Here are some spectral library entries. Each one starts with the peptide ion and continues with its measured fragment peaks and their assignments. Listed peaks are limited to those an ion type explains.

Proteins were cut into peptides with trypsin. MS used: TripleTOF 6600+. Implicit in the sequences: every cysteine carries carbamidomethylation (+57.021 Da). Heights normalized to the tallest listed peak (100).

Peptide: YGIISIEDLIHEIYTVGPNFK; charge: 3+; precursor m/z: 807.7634
136.075 / 26 [imm(Y)]
147.113 / 2 [y_1]
173.129 / 2 [internal IS-CO]
193.097 / 3 [a_2]
199.180 / 5 [internal II-CO]
201.123 / 5 [internal IS]
221.091 / 24 [b_2]
227.176 / 4 [internal II]
284.197 / 4 [internal GII]
294.181 / 3 [y_2]
296.196 / 2 [internal IIS-H2O]
306.180 / 9 [a_3]
314.206 / 2 [internal IIS]
334.176 / 56 [b_3]
358.161 / 5 [internal IED]
380.195 / 2 [internal IHE]
408.221 / 2 [y_3]
416.190 / 2 [internal GPNF]
419.266 / 11 [a_4]
421.207 / 4 [internal YTVG]
443.249 / 2 [internal ISIE]
445.190 / 6 [internal SIED]
447.261 / 10 [b_4]
505.275 / 11 [y_4]
516.279 / 7 [b_5-H2O]
534.290 / 5 [b_5]
545.270 / 2 [y_5-NH3]
562.298 / 35 [y_5]
629.364 / 2 [b_6-H2O]
647.371 / 2 [b_6]
661.366 / 11 [y_6]
762.415 / 14 [y_7]
891.445 / 2 [b_8]
925.480 / 24 [y_8]
986.523 / 2 [b_9-H2O]
1038.564 / 14 [y_9]
1167.609 / 18 [y_10]
1304.665 / 8 [y_11]
1383.708 / 4 [b_12]
1417.744 / 7 [y_12]
1496.807 / 4 [b_13]
1530.833 / 2 [y_13]
1645.862 / 8 [y_14]
1756.886 / 5 [y_15-H2O]
1774.900 / 22 [y_15]
1887.985 / 22 [y_16]
1957.002 / 4 [y_17-H2O]
1975.018 / 100 [y_17]
2070.088 / 4 [y_18-H2O]
2088.103 / 73 [y_18]
2201.178 / 8 [y_19]
2258.203 / 16 [y_20]
Match confidence: firm

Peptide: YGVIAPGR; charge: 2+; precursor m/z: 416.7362
136.076 / 26 [imm(Y)]
221.093 / 21 [b_2]
292.163 / 7 [a_3]
320.159 / 27 [b_3]
329.189 / 16 [y_3]
400.229 / 59 [y_4]
408.223 / 9 [prec-NH3^2]
513.313 / 100 [y_5]
612.382 / 16 [y_6]
669.408 / 33 [y_7]
Match confidence: firm

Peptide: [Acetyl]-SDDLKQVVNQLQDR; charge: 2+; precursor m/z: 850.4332
175.119 / 31 [y_1]
360.107 / 59 [b_3]
418.207 / 17 [y_3]
445.194 / 11 [a_4]
473.186 / 50 [b_4]
531.288 / 9 [y_4]
583.273 / 9 [b_5-H2O]
614.343 / 25 [y_10^2]
659.351 / 15 [y_5]
711.333 / 12 [b_6-H2O]
729.343 / 14 [b_6]
773.394 / 44 [y_6]
828.415 / 21 [b_7]
841.928 / 17 [prec-NH3^2]
872.460 / 100 [y_7]
927.481 / 22 [b_8]
971.529 / 41 [y_8]
1082.567 / 30 [y_9-NH3]
1099.588 / 61 [y_9]
1227.672 / 16 [y_10]
Match confidence: firm

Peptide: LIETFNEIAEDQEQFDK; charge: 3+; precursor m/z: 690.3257
129.102 / 46 [y_1-H2O]
199.178 / 39 [a_2]
227.174 / 15 [b_2]
409.209 / 38 [y_3]
555.252 / 23 [y_9^2]
604.323 / 38 [b_5]
684.662 / 23 [prec-NH3^3]
847.429 / 49 [b_7]
909.394 / 31 [y_7]
960.488 / 23 [b_8]
1014.495 / 15 [b_9-NH3]
1038.434 / 38 [y_8]
1109.474 / 100 [y_9]
1351.623 / 23 [y_11]
Match confidence: firm

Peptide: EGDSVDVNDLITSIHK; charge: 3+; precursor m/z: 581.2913
110.073 / 20 [imm(H)]
147.112 / 25 [y_1]
201.122 / 15 [internal SI]
215.103 / 20 [internal VD]
284.089 / 30 [b_3-H2O]
284.170 / 25 [y_2]
329.145 / 15 [internal DVN]
371.118 / 60 [b_4-H2O]
484.290 / 15 [y_4]
570.329 / 45 [y_10^2]
585.335 / 100 [y_5]
677.383 / 30 [y_12^2]
698.418 / 55 [y_6]
778.401 / 20 [y_14^2]
798.398 / 15 [y_15-NH3^2]
926.513 / 10 [y_8]
1023.532 / 10 [y_9-NH3]
1040.573 / 35 [y_9]
1044.434 / 15 [b_10]
1254.662 / 95 [y_11]
1440.758 / 30 [y_13]
Match confidence: firm